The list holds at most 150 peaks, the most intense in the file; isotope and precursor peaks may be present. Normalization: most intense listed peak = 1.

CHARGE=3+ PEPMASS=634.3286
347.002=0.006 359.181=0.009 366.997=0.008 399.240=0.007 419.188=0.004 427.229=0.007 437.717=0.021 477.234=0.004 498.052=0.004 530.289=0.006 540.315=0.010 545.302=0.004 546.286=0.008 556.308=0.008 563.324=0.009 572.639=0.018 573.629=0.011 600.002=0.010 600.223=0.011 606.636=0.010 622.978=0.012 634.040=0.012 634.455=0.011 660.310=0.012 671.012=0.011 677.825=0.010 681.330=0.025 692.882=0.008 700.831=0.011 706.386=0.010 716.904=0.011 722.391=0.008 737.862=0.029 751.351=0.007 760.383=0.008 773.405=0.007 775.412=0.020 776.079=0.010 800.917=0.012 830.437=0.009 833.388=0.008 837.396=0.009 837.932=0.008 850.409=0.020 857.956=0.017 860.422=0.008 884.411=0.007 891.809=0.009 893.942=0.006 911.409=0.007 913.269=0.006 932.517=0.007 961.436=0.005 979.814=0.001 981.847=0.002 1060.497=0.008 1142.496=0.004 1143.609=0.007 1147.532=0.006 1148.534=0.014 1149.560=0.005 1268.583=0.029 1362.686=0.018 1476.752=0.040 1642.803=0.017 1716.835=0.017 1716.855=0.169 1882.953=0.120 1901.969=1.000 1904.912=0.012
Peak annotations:
y4: 530.289
y6: 760.383
y7^2: 437.717
y8: 1060.497
y9: 1147.532
y10^2: 681.330
y11^2: 737.862
y12^2: 773.405
y14: 1716.855
b5: 427.229
b6: 540.315
y13-NH3: 1642.803
y14-NH3^2: 850.409
b12-NH3^2: 677.825
Candidate: AIGNALK(hib)SWNETFHAR
P(correct): 35%
Alternative assignments: none found

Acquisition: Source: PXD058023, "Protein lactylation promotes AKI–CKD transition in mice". The sample analysed here came from Mus musculus. Conditions of this sample: material: kidney. Digestion enzyme: trypsin. Instrument = timsTOF Pro. Processing: isotope clusters collapsed and converted to charge 1; other peaks left as measured.